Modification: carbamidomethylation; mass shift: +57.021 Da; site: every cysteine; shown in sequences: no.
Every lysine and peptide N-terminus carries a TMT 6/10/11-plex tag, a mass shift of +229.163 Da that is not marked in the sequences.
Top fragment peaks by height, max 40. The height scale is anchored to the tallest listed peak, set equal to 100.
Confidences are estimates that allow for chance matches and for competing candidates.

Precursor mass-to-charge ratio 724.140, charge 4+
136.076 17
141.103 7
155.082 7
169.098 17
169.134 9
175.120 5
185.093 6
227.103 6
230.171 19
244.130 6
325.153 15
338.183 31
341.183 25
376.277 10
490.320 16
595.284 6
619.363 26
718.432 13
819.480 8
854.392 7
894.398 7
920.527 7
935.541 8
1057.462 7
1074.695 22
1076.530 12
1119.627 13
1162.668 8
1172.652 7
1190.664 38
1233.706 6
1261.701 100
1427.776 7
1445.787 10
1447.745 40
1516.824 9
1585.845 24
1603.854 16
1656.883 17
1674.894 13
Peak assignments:
ion	m/z
y1	376.28
y2	490.32
y3	619.36
y4	718.43
y5	819.48
y6	920.53
b4	935.54
b6	1119.63
b7	1190.66
b8	1261.70
b10	1445.79
b11	1516.82
b12	1603.85
b13	1674.89
b7-H2O	1172.65
b10-H2O	1427.78
b12-H2O	1585.85
b13-H2O	1656.88
a7	1162.67
a8	1233.71
AP-CO internal	141.10
AP internal	169.10
PS internal	185.09
cleaved tag	230.17
Peptide call: KSTCPSAAPSASAPAMTTVENK
Match probability: 0.99
Modified residues: only the fixed ones | Calculated monoisotopic mass: 2892.5294 Da | Share of listed intensity explained: 65% | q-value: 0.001 | From protein: Cytospin-A (SPECC1L, Q69YQ0) | Taxon: Homo sapiens | Observed mass: 2892.531 Da | Stretches of unproven order: K1-C4, P5-S6, P9-S10, P14-M16

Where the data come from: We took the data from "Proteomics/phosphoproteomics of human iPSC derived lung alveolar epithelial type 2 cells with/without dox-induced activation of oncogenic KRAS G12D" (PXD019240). Organism of origin: Homo sapiens. Recorded for this sample: strain: iPSC line with NKX2-1 GFP and SFTPC tdTomato reporters; material: iPSC-derived alveolar epithelial type 2 cells; genotype: doxycycline-inducible KRAS G12D in AAVS1; extract: whole proteome; tmt mix: doxycycline vs vehicle. The protein sample was treated with trypsin for digestion. Instrument = Q Exactive HF-X. Fragments with a clear isotope pattern were recalculated as singly charged ions.